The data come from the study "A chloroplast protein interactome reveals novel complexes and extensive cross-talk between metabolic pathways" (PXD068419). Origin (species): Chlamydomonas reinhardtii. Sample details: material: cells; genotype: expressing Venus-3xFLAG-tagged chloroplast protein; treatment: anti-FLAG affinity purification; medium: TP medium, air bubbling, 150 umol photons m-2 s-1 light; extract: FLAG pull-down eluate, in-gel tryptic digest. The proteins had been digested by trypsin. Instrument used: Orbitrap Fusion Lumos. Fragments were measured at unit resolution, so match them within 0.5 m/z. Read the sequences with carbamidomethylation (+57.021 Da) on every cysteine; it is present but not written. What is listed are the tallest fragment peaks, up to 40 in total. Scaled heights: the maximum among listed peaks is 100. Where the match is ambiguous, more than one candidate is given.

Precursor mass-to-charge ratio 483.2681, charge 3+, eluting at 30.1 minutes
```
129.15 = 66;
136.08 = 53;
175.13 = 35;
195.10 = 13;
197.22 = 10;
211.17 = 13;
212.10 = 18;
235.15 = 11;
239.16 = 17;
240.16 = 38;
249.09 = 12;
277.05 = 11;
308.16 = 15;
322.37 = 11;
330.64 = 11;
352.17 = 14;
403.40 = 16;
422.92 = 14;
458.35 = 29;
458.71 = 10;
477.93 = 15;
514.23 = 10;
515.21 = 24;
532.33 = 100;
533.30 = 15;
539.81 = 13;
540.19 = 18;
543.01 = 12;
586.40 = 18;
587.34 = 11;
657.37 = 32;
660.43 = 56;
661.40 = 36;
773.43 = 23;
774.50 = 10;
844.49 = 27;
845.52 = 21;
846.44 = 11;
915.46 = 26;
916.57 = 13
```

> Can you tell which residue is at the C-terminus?
Arginine, symbol R.

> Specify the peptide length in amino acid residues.
Peptide length = 12 residues.

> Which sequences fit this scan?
{"QQLYAALKELDR": 0.99}

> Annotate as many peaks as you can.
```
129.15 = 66 b2²⁺;
136.08 = 53 imm(Y);
175.13 = 35 y1;
195.10 = 13 none;
197.22 = 10 none;
211.17 = 13 none;
212.10 = 18 none;
235.15 = 11 none;
239.16 = 17 b2-H2O;
240.16 = 38 b2-NH3;
249.09 = 12 none;
277.05 = 11 none;
308.16 = 15 none;
322.37 = 11 none;
330.64 = 11 none;
352.17 = 14 b3-H2O;
403.40 = 16 none;
422.92 = 14 y7²⁺;
458.35 = 29 y8²⁺;
458.71 = 10 none;
477.93 = 15 none;
514.23 = 10 y4-H2O or b9-H2O²⁺;
515.21 = 24 none;
532.33 = 100 y4;
533.30 = 15 none;
539.81 = 13 none;
540.19 = 18 y9²⁺;
543.01 = 12 none;
586.40 = 18 b5-H2O;
587.34 = 11 none;
657.37 = 32 b6-H2O;
660.43 = 56 y5;
661.40 = 36 none;
773.43 = 23 y6;
774.50 = 10 y6+i;
844.49 = 27 y7;
845.52 = 21 none;
846.44 = 11 none;
915.46 = 26 y8;
916.57 = 13 none
```

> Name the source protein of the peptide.
SAP domain-containing protein (CHLRE_15g635650v5, A0A0M5MUP5), residues 334 to 345.

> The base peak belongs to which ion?
Ion y4 is the peak at m/z 532.33: the last 4 residues (ELDR), charge 1+.

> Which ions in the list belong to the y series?
y1, y4, y5, y6, y7, y8 and y9.

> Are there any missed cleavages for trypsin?
The sequence shows 1: after K8.